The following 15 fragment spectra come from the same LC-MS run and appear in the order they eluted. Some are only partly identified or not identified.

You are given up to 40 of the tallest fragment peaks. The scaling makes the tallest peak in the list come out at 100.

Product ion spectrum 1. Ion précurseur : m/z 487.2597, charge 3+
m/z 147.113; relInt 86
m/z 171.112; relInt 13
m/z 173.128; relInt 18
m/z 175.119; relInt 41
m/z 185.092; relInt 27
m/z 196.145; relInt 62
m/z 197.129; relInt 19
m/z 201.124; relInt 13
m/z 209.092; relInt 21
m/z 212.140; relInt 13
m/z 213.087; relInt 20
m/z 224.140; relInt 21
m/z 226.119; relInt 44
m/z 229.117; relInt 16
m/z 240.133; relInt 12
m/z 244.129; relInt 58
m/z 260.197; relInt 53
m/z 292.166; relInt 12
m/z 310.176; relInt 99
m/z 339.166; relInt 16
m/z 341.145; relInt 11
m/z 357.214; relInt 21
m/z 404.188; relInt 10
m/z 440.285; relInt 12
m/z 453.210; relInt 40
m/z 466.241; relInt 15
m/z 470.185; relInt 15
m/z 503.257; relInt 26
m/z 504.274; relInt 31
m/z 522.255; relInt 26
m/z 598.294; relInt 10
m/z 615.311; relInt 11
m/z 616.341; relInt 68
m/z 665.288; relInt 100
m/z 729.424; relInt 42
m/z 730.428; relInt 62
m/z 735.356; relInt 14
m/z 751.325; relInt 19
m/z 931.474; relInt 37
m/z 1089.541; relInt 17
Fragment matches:
mz,ion
147.113,y1 +K
598.294,y5
735.356,y6 +H
931.474,y8 +PV
466.241,y8++
1089.541,y10 +SA
171.112,b2 +IG
Sequences that fit:
1. IGTVSAPVHNAHEK (90%)
Theoretical neutral mass: 1458.7579 Da
Cleavages seen: 6 of 13
Measured neutral mass: 1458.757 Da

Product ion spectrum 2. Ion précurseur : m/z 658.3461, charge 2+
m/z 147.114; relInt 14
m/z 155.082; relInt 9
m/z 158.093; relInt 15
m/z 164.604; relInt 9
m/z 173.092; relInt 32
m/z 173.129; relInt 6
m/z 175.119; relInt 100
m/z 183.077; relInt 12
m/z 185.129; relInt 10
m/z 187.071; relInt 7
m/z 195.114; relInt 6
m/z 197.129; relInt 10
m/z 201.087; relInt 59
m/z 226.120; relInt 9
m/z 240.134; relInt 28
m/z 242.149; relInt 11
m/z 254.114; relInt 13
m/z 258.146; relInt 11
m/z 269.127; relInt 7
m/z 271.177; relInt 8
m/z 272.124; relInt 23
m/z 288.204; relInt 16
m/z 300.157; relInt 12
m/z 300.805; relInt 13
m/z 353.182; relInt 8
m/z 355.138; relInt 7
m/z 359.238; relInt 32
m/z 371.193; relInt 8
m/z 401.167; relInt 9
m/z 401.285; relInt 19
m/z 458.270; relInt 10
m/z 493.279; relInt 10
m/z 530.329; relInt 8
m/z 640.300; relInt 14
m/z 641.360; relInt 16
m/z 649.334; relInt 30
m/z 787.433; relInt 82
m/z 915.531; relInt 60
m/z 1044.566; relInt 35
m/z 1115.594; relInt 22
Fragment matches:
mz,ion
175.119,y1 +R
288.204,y2 +L
401.285,y3 +L
530.329,y4 +E
787.433,y6 +EQ
915.531,y7 +K
458.270,y7++
1044.566,y8 +E
1115.594,y9 +A
201.087,b2 +EA
272.124,b3 +A
401.167,b4 +E
158.093,y1-NH3
271.177,y2-NH3
641.360,y5-NH3
183.077,b2-H2O
254.114,b3-H2O
640.300,b6-H2O
173.092,a2
649.334,parent-H2O++
240.134,int. EK-H2O
258.146,int. EK
353.182,int. QEL-H2O
371.193,int. QEL
Sequences that fit:
1. EAAEKEQELLR (99%)
Theoretical neutral mass: 1314.6779 Da
Cleavages seen: 8 of 10
Measured neutral mass: 1314.678 Da

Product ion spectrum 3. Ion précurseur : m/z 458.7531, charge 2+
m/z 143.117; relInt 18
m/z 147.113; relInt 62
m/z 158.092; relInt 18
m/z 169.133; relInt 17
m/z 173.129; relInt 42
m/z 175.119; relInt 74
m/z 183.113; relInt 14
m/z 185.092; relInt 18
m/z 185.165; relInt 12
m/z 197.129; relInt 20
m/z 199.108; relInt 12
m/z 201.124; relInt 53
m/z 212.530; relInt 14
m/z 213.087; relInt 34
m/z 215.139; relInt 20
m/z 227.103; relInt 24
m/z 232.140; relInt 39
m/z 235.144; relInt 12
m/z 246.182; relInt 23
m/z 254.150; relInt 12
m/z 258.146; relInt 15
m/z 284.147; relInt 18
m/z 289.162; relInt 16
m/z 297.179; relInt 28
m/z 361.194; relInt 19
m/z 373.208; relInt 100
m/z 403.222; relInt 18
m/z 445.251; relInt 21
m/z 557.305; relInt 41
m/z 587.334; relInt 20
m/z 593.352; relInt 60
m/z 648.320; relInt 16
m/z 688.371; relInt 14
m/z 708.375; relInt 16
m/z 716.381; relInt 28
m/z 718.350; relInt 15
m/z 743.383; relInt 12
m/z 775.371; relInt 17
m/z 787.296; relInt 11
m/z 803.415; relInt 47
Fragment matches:
mz,ion
147.113,y1 +K
373.208,y3 +PE
587.334,y5 +TL
716.381,y6 +E
803.415,y7 +S
201.124,b2 +LS
258.146,y2-H2O
183.113,b2-H2O
173.129,a2
Sequences that fit:
1. LSETLPEK (99%)
Theoretical neutral mass: 915.4913 Da
Cleavages seen: 5 of 7
Protein match: 5-phosphohydroxy-L-lysine phospho-lyase (Phykpl, A0A8J8XD81)
Measured neutral mass: 915.492 Da

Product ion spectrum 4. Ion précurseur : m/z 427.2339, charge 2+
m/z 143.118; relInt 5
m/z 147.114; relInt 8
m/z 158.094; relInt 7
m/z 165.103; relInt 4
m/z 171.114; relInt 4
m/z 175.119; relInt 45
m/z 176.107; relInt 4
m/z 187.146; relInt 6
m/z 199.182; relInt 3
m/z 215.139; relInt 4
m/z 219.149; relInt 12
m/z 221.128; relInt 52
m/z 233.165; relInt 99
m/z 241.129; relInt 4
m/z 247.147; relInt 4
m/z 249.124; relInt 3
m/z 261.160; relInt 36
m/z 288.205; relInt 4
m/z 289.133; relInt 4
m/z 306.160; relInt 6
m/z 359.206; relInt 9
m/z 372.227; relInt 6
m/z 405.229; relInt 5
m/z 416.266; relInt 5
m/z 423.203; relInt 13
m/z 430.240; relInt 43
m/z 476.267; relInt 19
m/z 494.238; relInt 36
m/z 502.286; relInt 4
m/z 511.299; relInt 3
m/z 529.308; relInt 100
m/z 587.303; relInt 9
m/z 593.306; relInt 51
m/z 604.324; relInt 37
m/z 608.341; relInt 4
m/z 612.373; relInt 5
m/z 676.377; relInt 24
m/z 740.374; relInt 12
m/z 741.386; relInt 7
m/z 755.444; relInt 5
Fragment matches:
mz,ion
175.119,y1 +R
423.203,y3 +TM(ox)
494.238,y4 +A
593.306,y5 +V
740.374,y6 +F
261.160,b2 +LF
158.094,y1-NH3
359.206,y3-CH4SO
430.240,y4-CH4SO
529.308,y5-CH4SO
676.377,y6-CH4SO
233.165,a2
143.118,int. VA-CO
171.114,int. VA
Sequences that fit:
1. LFVATM(ox)R (98%)
Theoretical neutral mass: 852.4528 Da
Cleavages seen: 5 of 6
Protein match: Cytochrome P450 2B3 (Cyp2b3, P13107)
Measured neutral mass: 852.453 Da

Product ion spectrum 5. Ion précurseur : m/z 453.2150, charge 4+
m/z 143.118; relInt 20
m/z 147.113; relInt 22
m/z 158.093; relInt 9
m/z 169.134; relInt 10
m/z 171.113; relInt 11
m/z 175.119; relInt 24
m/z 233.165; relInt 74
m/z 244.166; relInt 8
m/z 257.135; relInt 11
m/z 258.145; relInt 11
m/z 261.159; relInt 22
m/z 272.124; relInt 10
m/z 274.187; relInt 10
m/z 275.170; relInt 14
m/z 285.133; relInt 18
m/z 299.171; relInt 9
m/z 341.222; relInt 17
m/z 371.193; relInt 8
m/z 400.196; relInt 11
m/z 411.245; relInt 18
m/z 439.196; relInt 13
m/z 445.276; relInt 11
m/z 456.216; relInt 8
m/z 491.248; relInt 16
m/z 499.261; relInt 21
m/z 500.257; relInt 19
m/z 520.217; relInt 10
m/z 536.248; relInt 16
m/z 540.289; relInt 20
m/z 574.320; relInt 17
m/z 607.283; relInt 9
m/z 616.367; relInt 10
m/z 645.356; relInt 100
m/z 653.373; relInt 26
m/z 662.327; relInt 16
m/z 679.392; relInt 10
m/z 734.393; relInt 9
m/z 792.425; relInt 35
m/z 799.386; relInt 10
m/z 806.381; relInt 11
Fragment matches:
mz,ion
175.119,y1 +R
499.261,b4
662.327,b5 +Y
799.386,b6 +H
400.196,b6++
500.257,b8++ +IS
158.093,y1-NH3
520.217,y4-CH4SO
491.248,b8-H2O++
Sequences that fit:
1. NRLDYHISVQDM(ox)M(ox)R (90%)
Theoretical neutral mass: 1808.8298 Da
Cleavages seen: 5 of 13
Protein match: ATP synthase peripheral stalk subunit b, mitochondrial (Atp5pb, P19511)
Measured neutral mass: 1808.831 Da

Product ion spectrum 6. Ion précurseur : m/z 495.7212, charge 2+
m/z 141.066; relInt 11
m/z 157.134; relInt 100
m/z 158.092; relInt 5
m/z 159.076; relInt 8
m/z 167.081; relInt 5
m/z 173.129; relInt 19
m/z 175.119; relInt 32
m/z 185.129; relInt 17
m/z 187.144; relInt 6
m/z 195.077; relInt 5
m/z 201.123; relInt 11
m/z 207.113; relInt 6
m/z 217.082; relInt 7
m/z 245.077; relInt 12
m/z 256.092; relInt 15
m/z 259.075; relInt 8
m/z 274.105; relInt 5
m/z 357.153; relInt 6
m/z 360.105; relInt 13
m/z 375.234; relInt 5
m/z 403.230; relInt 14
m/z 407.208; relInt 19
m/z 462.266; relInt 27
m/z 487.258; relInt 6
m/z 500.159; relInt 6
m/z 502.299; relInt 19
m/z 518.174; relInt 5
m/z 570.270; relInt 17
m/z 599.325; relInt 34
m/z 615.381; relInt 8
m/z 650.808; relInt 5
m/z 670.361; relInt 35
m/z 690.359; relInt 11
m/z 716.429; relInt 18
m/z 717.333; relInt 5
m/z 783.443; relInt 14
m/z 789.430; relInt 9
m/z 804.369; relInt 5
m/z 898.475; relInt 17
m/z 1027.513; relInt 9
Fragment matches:
mz,ion
175.119,y1 +R
407.208,y3 +TM
570.270,y4 +Y
717.333,y5 +F
804.369,y6 +S
274.105,b3 +EGS
158.092,y1-NH3
256.092,b3-H2O
159.076,a2
Sequences that fit:
1. EGSFYTMR (99%)
Theoretical neutral mass: 989.4277 Da
Cleavages seen: 5 of 7
Protein match: UDP-glucuronosyltransferase 1A1 (Ugt1a1, Q64550)
Measured neutral mass: 989.428 Da
Likely co-fragmented peptide: AIGTDEDLAHSSIR [z=3] - b2 185.129, y3 375.234, y4 462.266, y5 599.325, y6 670.361, y7 783.443, y8 898.475, y9 1027.513

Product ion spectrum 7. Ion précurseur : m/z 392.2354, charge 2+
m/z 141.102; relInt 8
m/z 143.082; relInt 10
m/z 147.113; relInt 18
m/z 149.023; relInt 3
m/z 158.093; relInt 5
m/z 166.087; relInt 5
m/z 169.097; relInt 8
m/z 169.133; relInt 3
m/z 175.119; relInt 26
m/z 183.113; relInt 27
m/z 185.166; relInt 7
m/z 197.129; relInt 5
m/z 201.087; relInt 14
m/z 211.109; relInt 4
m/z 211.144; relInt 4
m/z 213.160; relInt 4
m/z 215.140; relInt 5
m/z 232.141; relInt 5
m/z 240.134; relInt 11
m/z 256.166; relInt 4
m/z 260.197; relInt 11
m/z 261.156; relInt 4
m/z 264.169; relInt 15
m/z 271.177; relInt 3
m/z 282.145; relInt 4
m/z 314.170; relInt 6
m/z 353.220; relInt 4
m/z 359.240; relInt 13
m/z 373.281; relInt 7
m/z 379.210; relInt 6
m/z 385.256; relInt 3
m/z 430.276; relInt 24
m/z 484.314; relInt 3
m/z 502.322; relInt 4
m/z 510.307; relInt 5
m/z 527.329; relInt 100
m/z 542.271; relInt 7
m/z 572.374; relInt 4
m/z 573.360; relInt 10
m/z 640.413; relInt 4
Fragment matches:
mz,ion
147.113,y1 +K
260.197,y2 +L
373.281,y3 +I
502.322,y4 +E
573.360,y5 +A
211.109,b2 +(pyro)-QV
282.145,b3 +A
484.314,y4-H2O
183.113,a2
314.170,int. AEI
Sequences that fit:
1. (pyro)-QVAEILK (99%)
Theoretical neutral mass: 782.4538 Da
Cleavages seen: 5 of 6
Protein match: Voltage-gated delayed rectifier potassium channel KCNH5 (Kcnh5, Q9EPI9)
Measured neutral mass: 782.456 Da

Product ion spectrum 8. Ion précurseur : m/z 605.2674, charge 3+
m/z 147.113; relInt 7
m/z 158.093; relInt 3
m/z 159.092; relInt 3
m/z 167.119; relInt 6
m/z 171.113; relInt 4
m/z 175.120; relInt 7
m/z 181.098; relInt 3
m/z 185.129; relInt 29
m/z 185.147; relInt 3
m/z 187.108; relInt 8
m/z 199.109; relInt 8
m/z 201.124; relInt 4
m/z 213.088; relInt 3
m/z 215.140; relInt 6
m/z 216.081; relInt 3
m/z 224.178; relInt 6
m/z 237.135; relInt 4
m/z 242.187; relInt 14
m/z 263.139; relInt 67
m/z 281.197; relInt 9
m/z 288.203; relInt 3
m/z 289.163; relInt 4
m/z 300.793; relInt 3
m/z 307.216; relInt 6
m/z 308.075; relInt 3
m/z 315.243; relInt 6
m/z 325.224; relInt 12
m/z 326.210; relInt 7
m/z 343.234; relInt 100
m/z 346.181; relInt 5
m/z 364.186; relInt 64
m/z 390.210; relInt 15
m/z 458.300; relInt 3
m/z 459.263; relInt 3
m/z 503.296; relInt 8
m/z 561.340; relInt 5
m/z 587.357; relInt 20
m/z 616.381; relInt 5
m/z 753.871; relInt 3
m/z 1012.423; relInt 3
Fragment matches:
mz,ion
175.120,y1 +R
289.163,y3 +GG
390.210,y4 +T
503.296,y5 +I
616.381,y6 +L
753.871,y13++
308.075,b2 +C(cam)M(ox)
158.093,y1-NH3
Sequences that fit:
1. C(cam)M(ox)LDRDEDM(ox)LITGGR (90%)
Theoretical neutral mass: 1812.7805 Da
Cleavages seen: 6 of 14
Protein match: Xanthine dehydrogenase/oxidase (Xdh, P22985)
Measured neutral mass: 1812.780 Da

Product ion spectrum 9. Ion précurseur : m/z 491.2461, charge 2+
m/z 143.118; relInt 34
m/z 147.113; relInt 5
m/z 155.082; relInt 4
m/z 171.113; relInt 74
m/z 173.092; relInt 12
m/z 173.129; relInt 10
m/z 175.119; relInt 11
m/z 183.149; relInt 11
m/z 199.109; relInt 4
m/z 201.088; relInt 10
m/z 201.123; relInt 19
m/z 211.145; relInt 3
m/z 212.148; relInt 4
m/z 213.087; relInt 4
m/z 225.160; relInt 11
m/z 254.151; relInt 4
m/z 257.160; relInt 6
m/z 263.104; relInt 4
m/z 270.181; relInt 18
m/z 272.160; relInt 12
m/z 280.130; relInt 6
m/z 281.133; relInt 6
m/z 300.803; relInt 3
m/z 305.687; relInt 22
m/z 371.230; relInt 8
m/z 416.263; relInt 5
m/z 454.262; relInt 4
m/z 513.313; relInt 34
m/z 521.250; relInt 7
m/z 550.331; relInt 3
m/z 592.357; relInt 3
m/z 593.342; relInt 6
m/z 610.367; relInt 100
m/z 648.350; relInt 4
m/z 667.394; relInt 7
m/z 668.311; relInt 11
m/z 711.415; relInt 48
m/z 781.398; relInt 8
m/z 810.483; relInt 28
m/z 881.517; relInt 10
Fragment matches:
mz,ion
175.119,y1 +R
521.250,y4 +SQM
668.311,y5 +F
781.398,y6 +L
201.088,b2 +AE
173.092,a2
Sequences that fit:
1. AELFSQMR (90%)
Theoretical neutral mass: 980.4750 Da
Cleavages seen: 4 of 7
Protein match: N-acyl-aromatic-L-amino acid amidohydrolase (carboxylate-forming) (Acy3, Q5M876)
Measured neutral mass: 980.478 Da

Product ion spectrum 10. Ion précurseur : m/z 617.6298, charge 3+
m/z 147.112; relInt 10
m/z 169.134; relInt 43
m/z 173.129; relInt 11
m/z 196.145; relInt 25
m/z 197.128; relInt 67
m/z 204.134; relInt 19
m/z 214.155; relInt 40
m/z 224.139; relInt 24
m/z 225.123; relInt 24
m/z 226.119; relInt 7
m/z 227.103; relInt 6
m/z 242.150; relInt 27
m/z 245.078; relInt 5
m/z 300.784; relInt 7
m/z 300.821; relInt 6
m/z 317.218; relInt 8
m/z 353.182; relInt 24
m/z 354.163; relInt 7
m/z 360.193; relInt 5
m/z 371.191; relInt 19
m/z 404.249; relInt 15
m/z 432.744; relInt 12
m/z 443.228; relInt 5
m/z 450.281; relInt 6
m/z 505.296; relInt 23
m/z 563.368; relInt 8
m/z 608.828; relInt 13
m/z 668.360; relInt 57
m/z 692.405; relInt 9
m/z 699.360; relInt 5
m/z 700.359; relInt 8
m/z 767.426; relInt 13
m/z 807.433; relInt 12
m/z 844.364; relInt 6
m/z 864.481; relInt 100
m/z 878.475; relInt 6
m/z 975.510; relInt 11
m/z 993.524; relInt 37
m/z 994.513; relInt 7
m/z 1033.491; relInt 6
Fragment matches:
mz,ion
147.112,y1 +K
450.281,y3 +FR
563.368,y4 +L
692.405,y5 +E
807.433,y6 +D
878.475,y7 +A
844.364,b7
226.119,b2-H2O
227.103,b2-NH3
Sequences that fit:
1. DKEQDLDEADELFRK (90%)
Theoretical neutral mass: 1849.8694 Da
Cleavages seen: 7 of 14
Measured neutral mass: 1849.868 Da
Likely co-fragmented peptide: QLEPVYTSLGK [z=2] - y2 204.134, b2 242.150, y3 317.218, b3 371.191, y4 404.249, y5 505.296, y6 668.360, y7 767.426, y8 864.481, y9 993.524

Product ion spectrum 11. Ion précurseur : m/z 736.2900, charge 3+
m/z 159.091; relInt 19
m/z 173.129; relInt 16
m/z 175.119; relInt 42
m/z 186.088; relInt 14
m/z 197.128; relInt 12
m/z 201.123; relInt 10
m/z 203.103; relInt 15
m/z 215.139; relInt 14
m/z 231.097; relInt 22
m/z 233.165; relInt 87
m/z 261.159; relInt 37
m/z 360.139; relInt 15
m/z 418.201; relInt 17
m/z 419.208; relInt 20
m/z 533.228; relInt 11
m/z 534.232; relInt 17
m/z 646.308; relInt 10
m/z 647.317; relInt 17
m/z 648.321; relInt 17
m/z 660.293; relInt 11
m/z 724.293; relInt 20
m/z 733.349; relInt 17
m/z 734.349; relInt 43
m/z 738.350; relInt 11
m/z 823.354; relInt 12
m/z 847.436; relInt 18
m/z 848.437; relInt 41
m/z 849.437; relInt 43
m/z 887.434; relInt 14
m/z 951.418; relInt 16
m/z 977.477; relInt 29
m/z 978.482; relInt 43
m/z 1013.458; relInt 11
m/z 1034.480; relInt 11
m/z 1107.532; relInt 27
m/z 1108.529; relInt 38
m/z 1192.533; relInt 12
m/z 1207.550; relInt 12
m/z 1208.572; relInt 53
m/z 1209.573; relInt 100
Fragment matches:
mz,ion
175.119,y1 +R
724.293,y6
823.354,y7 +V
951.418,y9 +GA
660.293,y6-CH4SO
159.091,imm(W)
Sequences that fit:
1. DQGSC(cam)GSC(cam)WAFGAVEAM(ox)SDR (60%)
Measured neutral mass: 2205.848 Da

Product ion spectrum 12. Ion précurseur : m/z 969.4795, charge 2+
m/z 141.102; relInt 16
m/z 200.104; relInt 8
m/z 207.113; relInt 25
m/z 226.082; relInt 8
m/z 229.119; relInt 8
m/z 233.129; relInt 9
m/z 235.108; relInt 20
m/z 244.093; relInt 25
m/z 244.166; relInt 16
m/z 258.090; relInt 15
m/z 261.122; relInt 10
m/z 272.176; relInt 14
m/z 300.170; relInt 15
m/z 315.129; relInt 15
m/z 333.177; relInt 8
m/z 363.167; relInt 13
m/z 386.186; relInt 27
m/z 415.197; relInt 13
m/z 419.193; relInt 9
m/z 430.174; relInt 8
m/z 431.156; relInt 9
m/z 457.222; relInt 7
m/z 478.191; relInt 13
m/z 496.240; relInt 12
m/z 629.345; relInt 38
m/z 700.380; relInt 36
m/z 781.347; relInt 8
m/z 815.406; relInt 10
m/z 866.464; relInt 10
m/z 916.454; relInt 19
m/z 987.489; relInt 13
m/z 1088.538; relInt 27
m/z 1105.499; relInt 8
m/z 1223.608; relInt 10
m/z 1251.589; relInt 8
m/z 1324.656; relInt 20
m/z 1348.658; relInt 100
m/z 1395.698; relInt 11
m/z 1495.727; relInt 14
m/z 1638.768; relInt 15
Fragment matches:
mz,ion
333.177,y3 +GEK
496.240,y4 +Y
866.464,y7 +KEI
1223.608,y10 +EEV
1324.656,y11 +T
1395.698,y12 +A
1638.768,y14 +DQ
300.170,b2 +LW
415.197,b3 +D
272.176,a2
Sequences that fit:
1. LWDQATEEVKEIYGEK (99%)
Theoretical neutral mass: 1936.9418 Da
Cleavages seen: 8 of 15
Protein match: Retinol dehydrogenase 7 (Rdh7, P55006)
Measured neutral mass: 1936.944 Da

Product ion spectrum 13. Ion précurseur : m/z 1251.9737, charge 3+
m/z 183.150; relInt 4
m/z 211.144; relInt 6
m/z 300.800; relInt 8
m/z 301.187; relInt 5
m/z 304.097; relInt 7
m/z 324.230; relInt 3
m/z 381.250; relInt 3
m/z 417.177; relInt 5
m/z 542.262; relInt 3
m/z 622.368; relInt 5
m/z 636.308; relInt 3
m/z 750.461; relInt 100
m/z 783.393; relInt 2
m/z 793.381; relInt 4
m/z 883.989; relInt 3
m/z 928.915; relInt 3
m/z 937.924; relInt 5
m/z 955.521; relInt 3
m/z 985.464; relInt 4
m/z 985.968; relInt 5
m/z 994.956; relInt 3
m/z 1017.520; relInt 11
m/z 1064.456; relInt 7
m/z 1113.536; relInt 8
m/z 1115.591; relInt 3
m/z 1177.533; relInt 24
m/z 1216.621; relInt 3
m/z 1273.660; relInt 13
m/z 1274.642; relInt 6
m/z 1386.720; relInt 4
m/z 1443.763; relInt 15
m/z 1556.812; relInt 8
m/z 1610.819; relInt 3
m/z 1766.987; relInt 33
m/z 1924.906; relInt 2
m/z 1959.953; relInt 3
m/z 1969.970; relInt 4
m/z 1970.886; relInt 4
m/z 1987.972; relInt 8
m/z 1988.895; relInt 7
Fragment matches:
mz,ion
301.187,y3 +PGK
750.461,y7
1115.591,y10 +YSD
1216.621,y11 +T
1273.660,y12 +G
1386.720,y13 +L
1443.763,y14 +G
1766.987,y17 +PII
883.989,y17++
304.097,b2 +(ac)-M(ox)N
417.177,b3 +L
1064.456,b9
1177.533,b10 +I
937.924,b17++
1113.536,b10-CH4SO
928.915,b17-H2O++
1970.886,b18-NH3
985.464,b18-H2O++
985.968,b18-NH3++
183.150,int. IP-CO
211.144,int. IP
324.230,int. IPL
381.250,int. PIIG
Sequences that fit:
1. (ac)-M(ox)NLSTANHHIPLNDGNSIPIIGLGTYSDPRPVPGK (90%)
Theoretical neutral mass: 3752.8944 Da
Cleavages seen: 13 of 34
Protein match: Aldo-keto reductase family 1 member D1 (Akr1d1, P31210)
Measured neutral mass: 3752.899 Da

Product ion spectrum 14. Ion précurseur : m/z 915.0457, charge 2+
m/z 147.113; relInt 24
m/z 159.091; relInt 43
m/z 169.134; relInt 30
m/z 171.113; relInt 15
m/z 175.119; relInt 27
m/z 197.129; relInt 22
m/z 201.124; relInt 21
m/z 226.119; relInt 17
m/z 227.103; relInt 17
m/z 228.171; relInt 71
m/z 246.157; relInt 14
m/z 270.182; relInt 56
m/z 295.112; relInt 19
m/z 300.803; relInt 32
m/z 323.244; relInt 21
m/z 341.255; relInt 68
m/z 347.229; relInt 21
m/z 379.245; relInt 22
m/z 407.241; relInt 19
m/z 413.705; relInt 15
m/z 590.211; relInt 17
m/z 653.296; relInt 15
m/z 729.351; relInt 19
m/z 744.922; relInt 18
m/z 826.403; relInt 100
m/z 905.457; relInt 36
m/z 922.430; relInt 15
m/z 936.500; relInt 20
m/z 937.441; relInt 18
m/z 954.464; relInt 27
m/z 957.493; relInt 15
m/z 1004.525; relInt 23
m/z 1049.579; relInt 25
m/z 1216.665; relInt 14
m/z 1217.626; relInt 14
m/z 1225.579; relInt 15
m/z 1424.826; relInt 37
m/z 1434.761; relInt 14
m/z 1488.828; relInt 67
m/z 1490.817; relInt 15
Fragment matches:
mz,ion
147.113,y1 +K
347.229,y3 +TV
936.500,y8
1488.828,y14
744.922,y14++
228.171,b2 +VK
341.255,b3 +I
323.244,b3-H2O
226.119,int. PAG
Sequences that fit:
1. VKIPAGTILTLDM(ox)LTVK (90%)
Theoretical neutral mass: 1828.0744 Da
Cleavages seen: 5 of 16
Measured neutral mass: 1828.077 Da

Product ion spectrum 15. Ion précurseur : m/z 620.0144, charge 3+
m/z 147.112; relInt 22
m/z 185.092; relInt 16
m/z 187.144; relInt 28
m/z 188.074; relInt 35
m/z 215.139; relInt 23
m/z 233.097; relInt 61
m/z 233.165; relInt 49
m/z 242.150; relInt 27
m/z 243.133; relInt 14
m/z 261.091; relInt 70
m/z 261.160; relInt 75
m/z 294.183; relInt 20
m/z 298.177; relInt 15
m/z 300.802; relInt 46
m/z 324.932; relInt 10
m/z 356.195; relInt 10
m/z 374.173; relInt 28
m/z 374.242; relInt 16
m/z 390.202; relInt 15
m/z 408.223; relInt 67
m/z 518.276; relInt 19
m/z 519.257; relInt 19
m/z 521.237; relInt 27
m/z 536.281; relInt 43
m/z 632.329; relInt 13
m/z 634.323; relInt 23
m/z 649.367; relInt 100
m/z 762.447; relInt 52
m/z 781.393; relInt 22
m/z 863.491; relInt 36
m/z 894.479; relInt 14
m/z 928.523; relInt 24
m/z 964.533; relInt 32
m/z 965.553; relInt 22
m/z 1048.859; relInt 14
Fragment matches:
mz,ion
147.112,y1 +K
294.183,y2 +F
408.223,y3 +N
536.281,y4 +Q
649.367,y5 +L
762.447,y6 +I
863.491,y7 +T
964.533,y8 +T
261.091,b2 +ME
374.173,b3 +L
521.237,b4 +F
634.323,b5 +L
781.393,b6 +F
894.479,b7 +L
519.257,y4-NH3
632.329,y5-NH3
233.097,a2
187.144,int. LT-CO
215.139,int. LT
233.165,int. LF-CO
242.150,int. LQ
243.133,int. EL
261.160,int. LF
356.195,int. LQN
374.242,int. LFL
390.202,int. ELF
Sequences that fit:
1. MELFLFLTTILQNFK (99%)
Theoretical neutral mass: 1857.0110 Da
Cleavages seen: 13 of 14
Measured neutral mass: 1857.021 Da

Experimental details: Species: Rattus norvegicus. Enzyme used for proteolysis: trypsin. Fragmentation was carried out by HCD, with Q Exactive as the instrument.